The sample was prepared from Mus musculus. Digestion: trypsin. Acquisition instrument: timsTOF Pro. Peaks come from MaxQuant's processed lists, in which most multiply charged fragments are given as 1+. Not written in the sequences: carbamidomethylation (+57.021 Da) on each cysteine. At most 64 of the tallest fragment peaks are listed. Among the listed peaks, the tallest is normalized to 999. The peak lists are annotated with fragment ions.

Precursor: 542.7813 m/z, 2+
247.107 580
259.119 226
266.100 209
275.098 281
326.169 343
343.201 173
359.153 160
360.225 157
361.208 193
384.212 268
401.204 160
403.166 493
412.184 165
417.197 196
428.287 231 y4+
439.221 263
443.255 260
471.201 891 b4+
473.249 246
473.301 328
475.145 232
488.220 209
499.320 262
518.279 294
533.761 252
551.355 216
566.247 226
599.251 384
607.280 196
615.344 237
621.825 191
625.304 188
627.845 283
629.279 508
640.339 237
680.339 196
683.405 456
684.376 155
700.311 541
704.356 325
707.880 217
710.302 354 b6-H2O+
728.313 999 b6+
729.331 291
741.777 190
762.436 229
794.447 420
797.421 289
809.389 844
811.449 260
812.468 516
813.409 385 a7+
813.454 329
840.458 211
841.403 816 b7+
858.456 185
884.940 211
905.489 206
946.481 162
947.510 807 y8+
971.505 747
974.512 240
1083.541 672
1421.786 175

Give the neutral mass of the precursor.
1083.548 Da, i.e. (m/z − 1.00728) × 2.

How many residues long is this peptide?
9 residues.

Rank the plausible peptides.
HDAFWALPK 0.98

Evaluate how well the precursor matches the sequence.
From the calculated m/z, 542.7824, an error of -2.0 ppm follows.

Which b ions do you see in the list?
b4, b6 and b7.

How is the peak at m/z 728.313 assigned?
m/z 728.313 corresponds to b6+, i.e. the first 6 residues (HDAFWA), charge 1+.

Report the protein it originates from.
Basement membrane-specific heparan sulfate proteoglycan core protein (Hspg2, Q05793), residues 592 to 600.